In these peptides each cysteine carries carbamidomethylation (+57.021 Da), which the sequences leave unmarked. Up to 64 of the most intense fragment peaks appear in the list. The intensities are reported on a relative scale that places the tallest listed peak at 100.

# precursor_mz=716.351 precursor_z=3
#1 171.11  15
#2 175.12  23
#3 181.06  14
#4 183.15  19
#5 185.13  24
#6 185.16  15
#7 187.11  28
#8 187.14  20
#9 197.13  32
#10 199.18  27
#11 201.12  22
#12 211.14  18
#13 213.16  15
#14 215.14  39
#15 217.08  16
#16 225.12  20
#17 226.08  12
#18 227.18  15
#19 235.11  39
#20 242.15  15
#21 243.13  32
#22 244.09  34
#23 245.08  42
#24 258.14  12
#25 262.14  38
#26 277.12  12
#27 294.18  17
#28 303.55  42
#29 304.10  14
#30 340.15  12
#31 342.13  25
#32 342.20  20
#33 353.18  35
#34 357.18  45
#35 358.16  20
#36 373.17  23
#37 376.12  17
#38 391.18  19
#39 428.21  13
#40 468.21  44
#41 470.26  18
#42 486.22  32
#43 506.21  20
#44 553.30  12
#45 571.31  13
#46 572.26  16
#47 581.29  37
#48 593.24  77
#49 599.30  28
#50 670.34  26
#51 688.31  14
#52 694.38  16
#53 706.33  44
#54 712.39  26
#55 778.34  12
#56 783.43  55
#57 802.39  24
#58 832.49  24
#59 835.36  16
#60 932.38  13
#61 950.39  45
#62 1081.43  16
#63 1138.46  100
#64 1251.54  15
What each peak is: 262.14 = y2 +DK, 391.18 = y3 +E, 506.21 = y4 +D, 593.24 = y5 +S, 706.33 = y6 +L, 835.36 = y7 +E, 950.39 = y8 +D, 1081.43 = y9 +M, 1138.46 = y10 +G, 1251.54 = y11 +L, 243.13 = b2 +EL, 486.22 = b4 +QD, 599.30 = b5 +I, 712.39 = b6 +I, 783.43 = b7 +A, 373.17 = y3-H2O, 688.31 = y6-H2O, 932.38 = y8-H2O, 225.12 = b2-H2O, 353.18 = b3-H2O, 468.21 = b4-H2O, 581.29 = b5-H2O, 694.38 = b6-H2O, 215.14 = a2, 571.31 = a5, 171.11 = internal LG, 185.13 = internal IA, 199.18 = internal II-CO, 201.12 = internal LS, 217.08 = internal DE-CO, 227.18 = internal II, 242.15 = internal LQ, 244.09 = internal QD, 245.08 = internal DE, 304.10 = internal GMD, 340.15 = internal DEL-H2O, 342.20 = internal DII, 357.18 = internal LQD, 358.16 = internal DEL, 376.12 = internal MDE, 470.26 = internal LQDI
First choice: ELQDIIAILGMDELSDEDK
Chance of being right: 98%
Close rivals: none
Molecular formula: C91H151N21O36S | Matched intensity: 71% | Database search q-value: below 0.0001 | Protein's organism: Staphylococcus aureus

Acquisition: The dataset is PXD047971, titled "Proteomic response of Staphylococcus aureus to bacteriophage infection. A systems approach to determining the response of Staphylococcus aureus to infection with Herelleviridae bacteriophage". The biological source of the sample is Staphylococcus aureus. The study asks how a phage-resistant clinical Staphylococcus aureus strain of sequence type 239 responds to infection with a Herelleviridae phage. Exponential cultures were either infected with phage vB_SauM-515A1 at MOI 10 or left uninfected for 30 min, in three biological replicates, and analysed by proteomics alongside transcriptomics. The sample: strain: SA191REV (sequence type 239); material: cells; medium: LB. Digestion of the proteins employed trypsin. For these measurements the instrument was Q Exactive HF.